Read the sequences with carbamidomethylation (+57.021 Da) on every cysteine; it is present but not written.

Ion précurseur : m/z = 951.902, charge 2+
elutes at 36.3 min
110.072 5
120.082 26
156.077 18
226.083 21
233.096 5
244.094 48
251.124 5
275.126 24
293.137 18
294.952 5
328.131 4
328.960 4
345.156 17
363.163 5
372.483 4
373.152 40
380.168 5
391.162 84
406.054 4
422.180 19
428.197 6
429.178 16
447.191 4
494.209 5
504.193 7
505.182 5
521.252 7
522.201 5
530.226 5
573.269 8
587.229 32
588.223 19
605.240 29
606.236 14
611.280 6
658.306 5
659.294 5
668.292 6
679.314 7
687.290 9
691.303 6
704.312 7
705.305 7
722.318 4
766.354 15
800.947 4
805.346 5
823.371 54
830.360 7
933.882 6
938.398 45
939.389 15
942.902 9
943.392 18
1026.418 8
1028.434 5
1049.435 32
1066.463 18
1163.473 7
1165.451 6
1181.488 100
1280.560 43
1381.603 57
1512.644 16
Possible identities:
- ENFMTVDQDGSGTVEHH (confidence 99%)
Elemental formula: C78H115N23O31S; Matched intensity: 78%; Cleavages seen: 14 of 16; Species: Homo sapiens; Observed mass: 1901.789 Da; Order taken from the database: E1-N2, G12-T13
Interpreted peaks:
- Imm-H, 110.072
- Imm-F, 120.082
- y1, 156.077
- b2-18, 226.083
- int. MT, 233.096
- b2, 244.094
- y2-18, 275.126
- y2, 293.137
- a3, 363.163
- b3-18, 373.152
- int. FMT, 380.168
- b3, 391.162
- y3, 422.180
- int. MTVD, 447.191
- a4, 494.209
- b4-18, 504.193
- b4-17, 505.182
- y4, 521.252
- b4, 522.201
- b5-18, 605.240
- y6, 679.314
- y13(2+), 691.303
- b6-18, 704.312
- b6, 722.318
- y7, 766.354
- y8, 823.371
- y15(2+), 830.360
- y9, 938.398
- precursor-18(2+), 942.902
- precursor-17(2+), 943.392
- y10-17, 1049.435
- y10, 1066.463
- y11-18, 1163.473
- y11, 1181.488
- y12, 1280.560
- y13, 1381.603
- y14, 1512.644

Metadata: This sample is of Homo sapiens origin. Dissociation method: HCD.